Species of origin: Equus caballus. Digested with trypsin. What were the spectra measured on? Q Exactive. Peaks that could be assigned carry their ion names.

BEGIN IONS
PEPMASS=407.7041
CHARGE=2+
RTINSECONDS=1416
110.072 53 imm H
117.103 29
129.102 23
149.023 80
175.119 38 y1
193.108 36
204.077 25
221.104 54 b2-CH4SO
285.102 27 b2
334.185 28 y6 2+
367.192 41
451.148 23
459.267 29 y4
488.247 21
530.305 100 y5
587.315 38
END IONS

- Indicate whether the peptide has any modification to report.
  Yes. To report: oxidation on M1.

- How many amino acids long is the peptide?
  Length: 7 residues.

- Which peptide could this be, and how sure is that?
  M(+15.99)HAINGR
P(correct): 0.99

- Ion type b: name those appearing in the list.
  b2.